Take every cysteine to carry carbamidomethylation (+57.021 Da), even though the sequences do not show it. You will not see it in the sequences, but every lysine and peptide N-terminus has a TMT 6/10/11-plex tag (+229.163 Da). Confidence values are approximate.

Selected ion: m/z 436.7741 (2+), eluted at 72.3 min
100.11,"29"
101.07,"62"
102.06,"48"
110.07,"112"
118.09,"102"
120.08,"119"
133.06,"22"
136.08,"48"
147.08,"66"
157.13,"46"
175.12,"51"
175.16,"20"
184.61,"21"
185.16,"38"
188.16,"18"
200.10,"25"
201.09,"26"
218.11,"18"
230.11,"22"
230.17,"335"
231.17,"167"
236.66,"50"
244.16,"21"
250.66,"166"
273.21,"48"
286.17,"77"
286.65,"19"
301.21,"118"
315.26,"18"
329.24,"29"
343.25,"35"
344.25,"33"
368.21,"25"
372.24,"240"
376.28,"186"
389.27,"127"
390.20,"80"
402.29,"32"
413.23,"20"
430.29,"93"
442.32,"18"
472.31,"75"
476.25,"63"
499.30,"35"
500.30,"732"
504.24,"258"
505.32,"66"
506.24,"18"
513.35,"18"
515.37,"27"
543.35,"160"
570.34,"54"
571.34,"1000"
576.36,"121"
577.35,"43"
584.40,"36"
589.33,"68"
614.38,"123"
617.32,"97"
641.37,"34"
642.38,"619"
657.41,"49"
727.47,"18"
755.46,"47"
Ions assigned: [(118.09, "y1 +V"), (231.17, "y2 +L"), (301.21, "b1 +A"), (372.24, "b2 +A"), (500.30, "b3 +Q"), (571.34, "b4 +A"), (642.38, "b5 +A"), (755.46, "b6 +L"), (273.21, "a1"), (344.25, "a2"), (472.31, "a3"), (543.35, "a4"), (614.38, "a5"), (727.47, "a6"), (200.10, "internal-AQ"), (101.07, "imm. Q"), (230.17, "intact tag")]
Call: AAQAALV
Posterior probability: 98%
Other candidates: none in contention
PTMs: only the fixed ones
Formula: C36[13C]4H70N9[15N]O11
Theoretical neutral mass: 871.5330 Da
Precursor mass error: +0.7 ppm
Order not fixed by the main ion series: none

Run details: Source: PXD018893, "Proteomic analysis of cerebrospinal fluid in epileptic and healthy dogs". Taxon: Canis lupus familiaris. Experimental condition: material: cerebrospinal fluid. Protease used: trypsin. Spectra from Q Exactive Plus.